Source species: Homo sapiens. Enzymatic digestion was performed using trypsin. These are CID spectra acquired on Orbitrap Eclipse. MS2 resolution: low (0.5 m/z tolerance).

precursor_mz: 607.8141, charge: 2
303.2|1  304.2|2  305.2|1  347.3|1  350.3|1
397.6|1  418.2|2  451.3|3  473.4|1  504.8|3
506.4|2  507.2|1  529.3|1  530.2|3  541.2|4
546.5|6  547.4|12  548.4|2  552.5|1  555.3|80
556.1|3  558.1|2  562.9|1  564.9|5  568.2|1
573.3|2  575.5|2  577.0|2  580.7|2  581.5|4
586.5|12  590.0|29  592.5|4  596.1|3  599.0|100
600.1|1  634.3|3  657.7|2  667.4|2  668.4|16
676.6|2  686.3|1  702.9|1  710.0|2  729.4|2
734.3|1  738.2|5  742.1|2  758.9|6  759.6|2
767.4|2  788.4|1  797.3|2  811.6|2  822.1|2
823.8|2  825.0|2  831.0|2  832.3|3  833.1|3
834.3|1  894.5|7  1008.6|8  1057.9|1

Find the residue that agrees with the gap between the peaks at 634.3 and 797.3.
Spacing 163.0 -> tyrosine (Y), residue mass 163.1.

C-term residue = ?
Serine [S].

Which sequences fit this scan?
[TMTpro]-IYSPENTS (0.99)

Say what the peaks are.
- y5, 547.4
- y6, 634.3
- y7, 797.3
- b1, 418.2
- b2, 581.5
- b3, 668.4
- b5, 894.5
- b6, 1008.6
- y5-NH3, 530.2
- precursor-H2O++, 599.0
- y5 isotope, 548.4

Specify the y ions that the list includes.
y5, y6 and y7.

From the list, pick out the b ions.
b1, b2, b3, b5 and b6.

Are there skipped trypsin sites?
Count: 0.

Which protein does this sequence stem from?
RPA-related protein RADX (RADX, Q6NSI4), residues 848 to 855.